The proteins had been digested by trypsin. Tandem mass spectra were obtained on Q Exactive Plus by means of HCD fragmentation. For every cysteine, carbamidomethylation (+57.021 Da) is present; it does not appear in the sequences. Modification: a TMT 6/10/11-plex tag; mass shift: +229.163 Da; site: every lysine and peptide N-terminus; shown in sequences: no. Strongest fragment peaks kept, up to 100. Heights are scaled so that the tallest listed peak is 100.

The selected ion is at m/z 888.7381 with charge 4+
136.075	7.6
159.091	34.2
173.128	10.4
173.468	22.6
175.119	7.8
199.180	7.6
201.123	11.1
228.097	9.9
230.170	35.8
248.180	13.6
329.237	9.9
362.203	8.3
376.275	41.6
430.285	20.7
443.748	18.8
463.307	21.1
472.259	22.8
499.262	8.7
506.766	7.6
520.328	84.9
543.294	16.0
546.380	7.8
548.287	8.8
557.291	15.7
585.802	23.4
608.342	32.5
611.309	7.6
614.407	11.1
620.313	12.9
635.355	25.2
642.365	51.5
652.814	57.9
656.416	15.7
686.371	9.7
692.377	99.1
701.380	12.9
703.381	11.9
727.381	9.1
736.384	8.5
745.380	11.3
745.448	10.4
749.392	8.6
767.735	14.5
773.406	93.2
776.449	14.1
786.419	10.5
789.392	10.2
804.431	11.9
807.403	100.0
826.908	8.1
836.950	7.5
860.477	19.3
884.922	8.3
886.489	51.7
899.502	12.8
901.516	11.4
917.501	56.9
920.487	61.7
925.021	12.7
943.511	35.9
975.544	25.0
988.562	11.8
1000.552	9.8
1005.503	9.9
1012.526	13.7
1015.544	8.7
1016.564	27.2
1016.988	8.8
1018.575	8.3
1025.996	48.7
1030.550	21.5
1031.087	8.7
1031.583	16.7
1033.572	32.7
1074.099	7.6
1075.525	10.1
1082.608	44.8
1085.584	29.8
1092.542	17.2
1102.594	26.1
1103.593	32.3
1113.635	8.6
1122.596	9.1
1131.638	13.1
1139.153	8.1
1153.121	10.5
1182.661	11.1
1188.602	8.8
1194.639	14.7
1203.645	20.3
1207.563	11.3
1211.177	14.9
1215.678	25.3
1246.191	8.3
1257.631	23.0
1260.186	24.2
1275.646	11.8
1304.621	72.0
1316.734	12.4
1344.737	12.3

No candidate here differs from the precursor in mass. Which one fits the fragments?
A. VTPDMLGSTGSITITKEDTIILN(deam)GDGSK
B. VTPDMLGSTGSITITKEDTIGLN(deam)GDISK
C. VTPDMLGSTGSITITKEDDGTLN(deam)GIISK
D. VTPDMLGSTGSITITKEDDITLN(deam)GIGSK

A fits best. Matching the b and y ions to the spectrum gives 28 for A, 22 for B, 19 for C and 20 for D.

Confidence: 0.99
Labelled peaks:
173.128,int(SI-CO)
201.123,int(SI)
230.170,whole tag
329.237,b1
376.275,y1
430.285,b2
463.307,y2
520.328,y3
635.355,y4
642.365,b4
692.377,y5
703.381,int(TKED)
773.406,b5
789.392,y6-H2O
807.403,y6
886.489,b6
920.487,y7
925.021,y13²⁺
943.511,b7
975.544,y14²⁺
1012.526,b8-H2O
1030.550,b8
1031.087,b16²⁺
1031.583,b16²⁺ iso1
1033.572,y8
1074.099,y16-NH3²⁺
1082.608,y16²⁺
1139.153,y17²⁺
1153.121,b18²⁺
1182.661,y18²⁺
1188.602,b10
1194.639,b19-H2O²⁺
1203.645,b19²⁺
1211.177,y19²⁺
1257.631,b11-H2O
1260.186,b20²⁺
1275.646,b11
1316.734,b21²⁺